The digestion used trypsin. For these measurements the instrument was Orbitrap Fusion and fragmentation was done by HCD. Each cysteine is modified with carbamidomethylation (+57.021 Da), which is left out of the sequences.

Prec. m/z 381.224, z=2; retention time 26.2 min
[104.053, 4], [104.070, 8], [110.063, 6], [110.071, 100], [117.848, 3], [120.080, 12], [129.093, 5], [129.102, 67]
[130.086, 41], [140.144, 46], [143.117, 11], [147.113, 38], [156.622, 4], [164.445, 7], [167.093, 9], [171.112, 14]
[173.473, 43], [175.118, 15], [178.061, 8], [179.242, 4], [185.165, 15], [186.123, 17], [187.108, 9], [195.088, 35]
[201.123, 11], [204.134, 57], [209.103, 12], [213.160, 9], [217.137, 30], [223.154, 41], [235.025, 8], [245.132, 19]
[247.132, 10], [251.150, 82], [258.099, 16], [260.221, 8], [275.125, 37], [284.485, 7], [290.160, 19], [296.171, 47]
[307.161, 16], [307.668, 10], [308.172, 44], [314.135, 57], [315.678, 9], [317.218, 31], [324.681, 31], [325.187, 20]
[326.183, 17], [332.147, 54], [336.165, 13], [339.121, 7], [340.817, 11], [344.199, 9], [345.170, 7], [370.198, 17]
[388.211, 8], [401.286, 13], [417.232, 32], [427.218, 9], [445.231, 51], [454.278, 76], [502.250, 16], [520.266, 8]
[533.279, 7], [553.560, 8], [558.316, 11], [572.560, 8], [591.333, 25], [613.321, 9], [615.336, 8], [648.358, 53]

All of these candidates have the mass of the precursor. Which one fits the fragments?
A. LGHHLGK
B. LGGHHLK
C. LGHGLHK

Option: A; peptide: LGHHLGK.

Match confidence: 99%
Ion assignments: imm(H) = 110.07 | int HL = 251.15 | y(4) = 454.28 | y(1)-H2O = 129.10 | y(2) = 204.13 | int GHH = 332.15 | y(6) = 648.36 | b(4) = 445.23 | y(5)^2 = 296.17 | b(3) = 308.17 | int HL-CO = 223.15 | y(1)-NH3 = 130.09 | y(1) = 147.11 | int HH = 275.13 | int GH = 195.09 | a(4) = 417.23 | y(3) = 317.22 | y(6)^2 = 324.68 | y(5) = 591.33 | b(3)-H2O = 290.16 | y(2)-H2O = 186.12 | b(2) = 171.11 | b(5) = 558.32 | a(2) = 143.12 | int HH-CO = 247.13 | y(2)-NH3 = 187.11 | b(4)-H2O = 427.22 | int GH-CO = 167.09 | b(6) = 615.34 | int HHL = 388.21